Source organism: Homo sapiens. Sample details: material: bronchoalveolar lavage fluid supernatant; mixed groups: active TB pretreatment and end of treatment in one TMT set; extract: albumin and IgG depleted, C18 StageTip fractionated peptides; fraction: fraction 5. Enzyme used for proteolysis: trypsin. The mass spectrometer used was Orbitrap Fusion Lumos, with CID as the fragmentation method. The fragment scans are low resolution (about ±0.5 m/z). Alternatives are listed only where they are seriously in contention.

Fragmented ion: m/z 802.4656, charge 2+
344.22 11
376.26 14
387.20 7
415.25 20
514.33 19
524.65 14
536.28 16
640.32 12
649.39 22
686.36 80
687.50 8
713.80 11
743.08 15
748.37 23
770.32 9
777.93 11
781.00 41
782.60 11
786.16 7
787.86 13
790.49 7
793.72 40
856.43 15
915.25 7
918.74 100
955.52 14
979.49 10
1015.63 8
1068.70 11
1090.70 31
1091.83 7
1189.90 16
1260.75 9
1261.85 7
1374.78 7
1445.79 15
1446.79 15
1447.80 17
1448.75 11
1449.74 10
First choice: [TMT6plex]-NAVGDGIVLC[Carbamidomethyl]K[TMT6plex], probability 0.99
Modified residues: a TMT 6/10/11-plex tag on the N-terminus, carbamidomethylation on C10 and a TMT 6/10/11-plex tag on K11; Share of listed intensity explained: 64%; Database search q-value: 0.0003; Source protein: Plastin-2 (LCP1, P13796); Measured neutral mass: 1602.917 Da; Peptide ends: one end was not made by the enzyme; Order taken from the database: G4-D5, G6-I7
Peak annotations:
mz,ion
918.74,y6
686.36,b5
793.72,p-H2O^2
1090.70,y8
748.37,y4
649.39,y3
415.25,b2
514.33,b3
536.28,y2
856.43,b7
955.52,b8
376.26,y1
344.22,b1
1068.70,b9
1260.75,y10
687.50,b5 13C
1015.63,y7-H2O
1091.83,y8 13C
387.20,a2
1261.85,y10 13C